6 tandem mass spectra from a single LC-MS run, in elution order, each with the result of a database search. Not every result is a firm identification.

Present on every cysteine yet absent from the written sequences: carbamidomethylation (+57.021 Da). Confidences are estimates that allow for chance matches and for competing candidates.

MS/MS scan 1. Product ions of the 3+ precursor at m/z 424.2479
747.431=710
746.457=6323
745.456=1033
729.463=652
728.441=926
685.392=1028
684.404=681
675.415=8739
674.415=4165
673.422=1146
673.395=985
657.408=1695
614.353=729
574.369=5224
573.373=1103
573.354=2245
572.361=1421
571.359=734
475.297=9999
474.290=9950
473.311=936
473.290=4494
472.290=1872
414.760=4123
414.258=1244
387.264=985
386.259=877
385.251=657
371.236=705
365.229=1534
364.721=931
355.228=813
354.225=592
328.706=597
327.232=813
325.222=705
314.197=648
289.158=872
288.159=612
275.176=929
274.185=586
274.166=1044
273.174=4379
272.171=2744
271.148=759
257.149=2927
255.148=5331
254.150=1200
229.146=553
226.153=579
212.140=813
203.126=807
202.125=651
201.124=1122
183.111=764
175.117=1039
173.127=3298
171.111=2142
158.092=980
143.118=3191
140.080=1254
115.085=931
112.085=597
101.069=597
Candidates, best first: none found
Observed mass: 1269.722 Da

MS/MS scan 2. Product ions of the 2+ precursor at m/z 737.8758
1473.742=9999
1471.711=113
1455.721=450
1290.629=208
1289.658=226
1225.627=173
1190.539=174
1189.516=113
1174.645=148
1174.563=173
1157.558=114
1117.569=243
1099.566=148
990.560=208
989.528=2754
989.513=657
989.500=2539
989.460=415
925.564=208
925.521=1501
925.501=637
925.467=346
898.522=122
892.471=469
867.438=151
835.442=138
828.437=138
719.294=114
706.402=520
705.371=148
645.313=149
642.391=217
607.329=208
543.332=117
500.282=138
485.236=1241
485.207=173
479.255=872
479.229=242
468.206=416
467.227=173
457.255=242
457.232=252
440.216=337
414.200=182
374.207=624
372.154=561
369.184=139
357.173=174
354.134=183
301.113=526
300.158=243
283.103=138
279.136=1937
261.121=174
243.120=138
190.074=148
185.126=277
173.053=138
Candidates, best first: unassigned
Observed mass: 1473.737 Da

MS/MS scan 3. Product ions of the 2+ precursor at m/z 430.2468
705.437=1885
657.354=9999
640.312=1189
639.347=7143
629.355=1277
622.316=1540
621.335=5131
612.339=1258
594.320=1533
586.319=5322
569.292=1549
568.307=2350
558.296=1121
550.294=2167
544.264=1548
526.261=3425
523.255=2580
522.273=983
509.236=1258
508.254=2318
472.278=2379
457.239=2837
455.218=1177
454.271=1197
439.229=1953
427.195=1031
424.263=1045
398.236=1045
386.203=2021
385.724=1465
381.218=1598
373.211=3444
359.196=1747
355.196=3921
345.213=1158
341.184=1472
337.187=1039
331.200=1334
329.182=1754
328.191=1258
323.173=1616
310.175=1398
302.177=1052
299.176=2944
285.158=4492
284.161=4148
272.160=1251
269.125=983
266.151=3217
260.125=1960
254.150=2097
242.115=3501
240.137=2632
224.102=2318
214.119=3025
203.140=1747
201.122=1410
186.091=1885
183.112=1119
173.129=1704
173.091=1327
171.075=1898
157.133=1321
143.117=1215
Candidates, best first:
1) LSTAVNAIA	80%
Observed mass: 858.479 Da
Fragment ions: 203.140 y2 +IA, 201.122 b2 +LS, 302.177 b3 +T, 373.211 b4 +A, 472.278 b5 +V, 586.319 b6 +N, 657.354 b7 +A, 183.112 b2-H2O, 284.161 b3-H2O, 355.196 b4-H2O, 454.271 b5-H2O, 568.307 b6-H2O, 569.292 b6-NH3, 639.347 b7-H2O, 173.129 a2, 345.213 a4, 242.115 int STA-H2O, 254.150 int TAV-H2O, 260.125 int STA, 272.160 int TAV, 285.158 int AVN, 359.196 int STAV, 386.203 int TAVN

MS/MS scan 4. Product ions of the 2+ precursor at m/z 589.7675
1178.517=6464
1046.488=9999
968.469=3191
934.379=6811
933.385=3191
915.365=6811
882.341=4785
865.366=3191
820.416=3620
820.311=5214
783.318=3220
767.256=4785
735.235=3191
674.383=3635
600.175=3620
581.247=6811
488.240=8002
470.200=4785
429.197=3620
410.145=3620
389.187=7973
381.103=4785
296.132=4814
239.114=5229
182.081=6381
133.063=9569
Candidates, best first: unassigned
Observed mass: 1177.520 Da

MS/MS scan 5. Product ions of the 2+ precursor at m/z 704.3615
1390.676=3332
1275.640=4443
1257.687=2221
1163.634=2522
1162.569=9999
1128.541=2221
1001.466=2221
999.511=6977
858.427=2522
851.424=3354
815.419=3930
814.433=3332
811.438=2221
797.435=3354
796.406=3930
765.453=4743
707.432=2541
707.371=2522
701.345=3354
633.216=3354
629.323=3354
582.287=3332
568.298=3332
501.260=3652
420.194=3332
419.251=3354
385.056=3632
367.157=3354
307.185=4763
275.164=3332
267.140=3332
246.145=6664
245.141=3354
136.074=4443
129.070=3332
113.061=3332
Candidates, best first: unidentified
Observed mass: 1406.708 Da

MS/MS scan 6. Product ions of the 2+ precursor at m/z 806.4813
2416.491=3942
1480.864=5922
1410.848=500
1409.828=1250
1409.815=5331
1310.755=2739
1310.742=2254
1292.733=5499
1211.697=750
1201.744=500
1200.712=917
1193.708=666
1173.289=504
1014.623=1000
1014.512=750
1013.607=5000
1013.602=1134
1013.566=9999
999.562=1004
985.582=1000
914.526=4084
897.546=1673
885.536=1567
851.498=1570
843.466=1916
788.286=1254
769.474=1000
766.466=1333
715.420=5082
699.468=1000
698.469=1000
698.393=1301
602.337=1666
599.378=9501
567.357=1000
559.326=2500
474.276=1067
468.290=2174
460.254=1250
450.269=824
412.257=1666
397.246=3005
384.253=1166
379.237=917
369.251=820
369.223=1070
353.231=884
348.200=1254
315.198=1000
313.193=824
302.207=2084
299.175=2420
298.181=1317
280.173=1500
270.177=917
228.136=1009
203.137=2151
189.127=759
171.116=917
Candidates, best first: no reliable match
Observed mass: 1610.948 Da

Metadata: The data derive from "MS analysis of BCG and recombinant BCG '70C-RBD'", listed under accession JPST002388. The study checks expression of a recombinant fusion protein (MPB70 C-terminal region with the SARS-CoV-2 spike receptor-binding domain) in Mycobacterium bovis BCG. Culture filtrate and cell lysate of parental BCG and recombinant BCG 70C-RBD were separated by SDS-PAGE, and bands near 40 and 60 kDa were analysed by LC-MS/MS. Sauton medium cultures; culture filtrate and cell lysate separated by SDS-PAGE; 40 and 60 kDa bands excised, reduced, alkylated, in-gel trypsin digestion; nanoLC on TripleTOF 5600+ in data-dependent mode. Recorded for this sample: organism: Mycobacterium bovis BCG; medium: Sauton medium; extract: SDS-PAGE gel band, in-gel trypsin digest. Proteolytic enzyme: trypsin. What were the spectra measured on? TripleTOF 5600.